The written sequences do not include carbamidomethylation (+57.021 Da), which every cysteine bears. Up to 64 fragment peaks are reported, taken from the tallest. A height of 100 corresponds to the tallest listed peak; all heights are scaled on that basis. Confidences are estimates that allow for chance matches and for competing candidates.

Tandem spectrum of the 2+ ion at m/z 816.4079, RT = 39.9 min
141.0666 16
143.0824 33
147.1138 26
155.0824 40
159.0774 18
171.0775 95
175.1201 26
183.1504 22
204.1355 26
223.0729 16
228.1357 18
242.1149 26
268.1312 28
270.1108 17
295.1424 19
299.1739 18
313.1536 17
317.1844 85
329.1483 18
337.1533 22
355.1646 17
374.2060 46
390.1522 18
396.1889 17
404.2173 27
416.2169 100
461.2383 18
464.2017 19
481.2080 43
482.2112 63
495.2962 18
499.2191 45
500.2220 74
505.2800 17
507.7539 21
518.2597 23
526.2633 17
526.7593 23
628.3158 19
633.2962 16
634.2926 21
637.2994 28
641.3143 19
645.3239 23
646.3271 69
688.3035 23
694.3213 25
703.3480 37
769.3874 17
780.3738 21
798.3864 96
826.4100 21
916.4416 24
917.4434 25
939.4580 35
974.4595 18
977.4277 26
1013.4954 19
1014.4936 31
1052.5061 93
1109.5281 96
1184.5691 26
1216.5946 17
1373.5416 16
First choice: GPTGPIGP(ox)P(ox)GPAGQPGDK
Chance of being right: 90%
Chemical formula: C70H110N20O25
Theoretical neutral mass: 1630.7951 Da
Precursor mass error: +3.8 ppm
Cleavages seen: 9 of 17
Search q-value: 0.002
Protein: Collagen alpha-1(III) chain (COL3A1, P02461)
Position in protein: 762-779
Protein's organism: Homo sapiens
Measured neutral mass: 1630.801 Da
Order not fixed by the main ion series: G1-P2, T3-G4, P5-I6, P11-Q14, P15-D17
Explained peaks:
ion	m/z
y(1)	147.1138
b(2)	155.0824
a(3)	228.1357
int(P(ox)GP)	268.1312
int(PGD)	270.1108
b(4)-18	295.1424
b(4)	313.1536
int(P(ox)GPAG)	396.1889
y(4)	416.2169
b(6)-18	505.2800
y(5)-18	526.2633
y(11)^2	526.7593
y(8)	769.3874
y(9)	826.4100
y(10)	939.4580
y(11)	1052.5061
y(12)	1109.5281
b(14)	1216.5946

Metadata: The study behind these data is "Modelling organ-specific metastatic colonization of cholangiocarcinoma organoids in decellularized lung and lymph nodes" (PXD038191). Sample: Homo sapiens. Decellularized scaffolds homogenized, reduced, alkylated, PNGase F and trypsin digested, C18 stage-tip desalted; nanoLC 90 min gradient, Orbitrap Fusion Lumos, HCD data-dependent acquisition, label-free. Sample details: material: decellularized lung tissue. The sample was digested using trypsin. The fragmentation method was HCD, and the measurements were made on Orbitrap Fusion Lumos.